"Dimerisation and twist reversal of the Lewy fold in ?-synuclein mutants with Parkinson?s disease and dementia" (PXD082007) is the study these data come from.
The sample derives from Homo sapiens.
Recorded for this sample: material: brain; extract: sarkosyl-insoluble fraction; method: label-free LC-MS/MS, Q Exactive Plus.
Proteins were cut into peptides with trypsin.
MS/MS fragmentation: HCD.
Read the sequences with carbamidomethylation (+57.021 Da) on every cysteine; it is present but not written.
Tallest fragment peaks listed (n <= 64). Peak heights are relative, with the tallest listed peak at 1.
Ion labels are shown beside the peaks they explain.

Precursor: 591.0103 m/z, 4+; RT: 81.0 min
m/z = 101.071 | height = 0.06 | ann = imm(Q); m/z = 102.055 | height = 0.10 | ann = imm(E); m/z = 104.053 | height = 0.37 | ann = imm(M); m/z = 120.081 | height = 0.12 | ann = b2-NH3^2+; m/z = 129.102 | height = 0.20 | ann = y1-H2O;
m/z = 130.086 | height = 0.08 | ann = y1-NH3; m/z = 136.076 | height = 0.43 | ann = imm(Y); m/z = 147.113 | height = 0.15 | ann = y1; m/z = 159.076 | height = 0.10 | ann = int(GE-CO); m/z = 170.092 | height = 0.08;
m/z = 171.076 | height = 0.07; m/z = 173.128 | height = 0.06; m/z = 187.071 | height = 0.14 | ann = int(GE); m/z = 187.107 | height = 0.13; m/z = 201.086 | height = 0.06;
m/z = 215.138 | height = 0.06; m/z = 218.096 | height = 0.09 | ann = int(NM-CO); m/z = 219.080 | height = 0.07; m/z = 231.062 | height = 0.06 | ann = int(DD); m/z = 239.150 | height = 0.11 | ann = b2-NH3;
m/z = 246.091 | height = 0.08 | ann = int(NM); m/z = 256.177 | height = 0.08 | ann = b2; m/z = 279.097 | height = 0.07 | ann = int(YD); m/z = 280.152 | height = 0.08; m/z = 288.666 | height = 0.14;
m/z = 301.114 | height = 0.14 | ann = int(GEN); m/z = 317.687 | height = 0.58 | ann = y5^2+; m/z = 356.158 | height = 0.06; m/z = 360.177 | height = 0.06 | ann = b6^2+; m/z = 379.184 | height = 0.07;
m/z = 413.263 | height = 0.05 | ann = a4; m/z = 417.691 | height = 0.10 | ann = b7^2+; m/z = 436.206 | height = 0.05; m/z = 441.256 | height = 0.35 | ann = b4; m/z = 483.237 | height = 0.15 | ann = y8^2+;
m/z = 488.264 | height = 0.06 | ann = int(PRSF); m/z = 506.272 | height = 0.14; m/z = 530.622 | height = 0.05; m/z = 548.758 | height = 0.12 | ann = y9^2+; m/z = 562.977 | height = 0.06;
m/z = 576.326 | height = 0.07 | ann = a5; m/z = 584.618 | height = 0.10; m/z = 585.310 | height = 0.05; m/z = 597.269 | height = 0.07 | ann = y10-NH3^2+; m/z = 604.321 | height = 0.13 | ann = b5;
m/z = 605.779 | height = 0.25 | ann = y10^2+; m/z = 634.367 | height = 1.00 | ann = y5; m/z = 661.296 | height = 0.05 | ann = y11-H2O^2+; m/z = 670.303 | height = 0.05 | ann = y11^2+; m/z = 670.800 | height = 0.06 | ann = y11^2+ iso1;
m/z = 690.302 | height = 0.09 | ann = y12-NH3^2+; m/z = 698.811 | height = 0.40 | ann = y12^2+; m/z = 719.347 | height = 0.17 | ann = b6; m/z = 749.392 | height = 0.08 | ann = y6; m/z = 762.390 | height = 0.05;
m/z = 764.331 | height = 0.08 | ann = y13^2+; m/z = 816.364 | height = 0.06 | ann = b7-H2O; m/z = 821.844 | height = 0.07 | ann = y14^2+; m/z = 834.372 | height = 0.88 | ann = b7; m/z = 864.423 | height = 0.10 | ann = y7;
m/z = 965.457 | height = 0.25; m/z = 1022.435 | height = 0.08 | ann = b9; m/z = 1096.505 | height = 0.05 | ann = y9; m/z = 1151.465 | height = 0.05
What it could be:
1. VRGQYDDMGENMTDDPRSFK: almost certain, 99%
Mods: none | Calculated monoisotopic mass: 2360.0161 Da | Precursor error: -1.7 ppm | Cleavages seen: 14 of 19 | From protein: Protein piccolo (PCLO, Q9Y6V0) | Measured neutral mass: 2360.012 Da | Stretches of unproven order: V1-R2, G3-Q4, P16-F19